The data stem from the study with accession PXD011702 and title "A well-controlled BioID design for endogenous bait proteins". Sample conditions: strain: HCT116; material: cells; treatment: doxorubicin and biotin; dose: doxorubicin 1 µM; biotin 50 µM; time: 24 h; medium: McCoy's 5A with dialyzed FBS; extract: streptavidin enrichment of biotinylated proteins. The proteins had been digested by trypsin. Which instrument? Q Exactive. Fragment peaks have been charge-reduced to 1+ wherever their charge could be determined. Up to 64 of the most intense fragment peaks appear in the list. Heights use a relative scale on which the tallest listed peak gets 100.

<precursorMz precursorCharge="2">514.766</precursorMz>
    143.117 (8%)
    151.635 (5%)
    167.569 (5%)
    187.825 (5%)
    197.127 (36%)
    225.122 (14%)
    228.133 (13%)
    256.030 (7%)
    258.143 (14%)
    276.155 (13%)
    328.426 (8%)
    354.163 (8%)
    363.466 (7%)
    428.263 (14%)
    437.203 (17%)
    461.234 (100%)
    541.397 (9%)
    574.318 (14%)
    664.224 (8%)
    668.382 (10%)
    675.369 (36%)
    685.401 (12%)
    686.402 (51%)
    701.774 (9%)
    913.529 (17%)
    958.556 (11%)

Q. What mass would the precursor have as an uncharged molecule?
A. 1027.517 Da, which is the difference m/z − 1.00728 multiplied by 2.

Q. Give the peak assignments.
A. a2 (197.127), b2 (225.122), y2-H2O (258.143), y2 (276.155), b3 (354.163), b4-H2O (437.203), y4 (461.234), y5 (574.318), y6 (675.369)

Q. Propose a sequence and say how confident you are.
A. (-17.03)-QLETLGQEK
Estimated confidence: very high, 99%

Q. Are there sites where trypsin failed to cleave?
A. Count: 0.